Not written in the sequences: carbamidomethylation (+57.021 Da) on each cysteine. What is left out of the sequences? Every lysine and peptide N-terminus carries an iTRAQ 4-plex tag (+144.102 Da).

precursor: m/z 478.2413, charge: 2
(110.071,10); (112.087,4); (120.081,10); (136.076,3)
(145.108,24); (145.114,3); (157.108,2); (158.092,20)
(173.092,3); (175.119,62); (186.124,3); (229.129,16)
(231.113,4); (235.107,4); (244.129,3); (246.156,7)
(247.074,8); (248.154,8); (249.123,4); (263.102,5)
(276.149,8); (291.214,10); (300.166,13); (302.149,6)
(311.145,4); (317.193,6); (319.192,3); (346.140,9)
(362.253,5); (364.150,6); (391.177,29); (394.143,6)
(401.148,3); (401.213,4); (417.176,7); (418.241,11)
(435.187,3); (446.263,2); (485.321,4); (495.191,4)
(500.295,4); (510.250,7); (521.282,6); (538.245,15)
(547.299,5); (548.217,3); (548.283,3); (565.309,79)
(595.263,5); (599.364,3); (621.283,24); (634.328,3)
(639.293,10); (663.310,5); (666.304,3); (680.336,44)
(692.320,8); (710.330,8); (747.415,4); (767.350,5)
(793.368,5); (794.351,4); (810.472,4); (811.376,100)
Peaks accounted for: 112.087 (Imm-R-NH3), 120.081 (Imm-F), 145.108 (cleaved tag), 157.108 (y1-H2O), 158.092 (y1-NH3), 173.092 (int(TA)), 175.119 (y1), 229.129 (y2-NH3), 231.113 (int(FT-H2O)), 235.107 (int(DF-CO)), 244.129 (int(TAA)), 246.156 (y2), 248.154 (a1), 249.123 (int(FT)), 263.102 (int(DF)), 276.149 (b1), 300.166 (y3-NH3), 317.193 (y3), 346.140 (int(DFT-H2O)), 364.150 (int(DFT)), 391.177 (b2), 401.213 (y4-NH3), 418.241 (y4), 435.187 (int(DFTA)), 510.250 (a3), 538.245 (b3), 547.299 (y5-H2O), 548.283 (y5-NH3), 565.309 (y5), 621.283 (b4-H2O), 639.293 (b4), 663.310 (y6-NH3), 680.336 (y6), 692.320 (b5-H2O), 710.330 (b5)
Best match: MDFTAAR (99%)
Mods: only the fixed ones
Elemental formula: C38[13C]3H66N11[15N]O12S
Calculated mass: 954.4715 Da
Bond coverage: 6 of 6

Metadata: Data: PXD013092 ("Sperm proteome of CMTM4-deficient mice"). The sample analysed here came from Mus musculus. Experimental condition: material: sperm; itraq mix: Cmtm4 knockout and wild type. The digesting enzyme was trypsin. Data were collected on Q Exactive.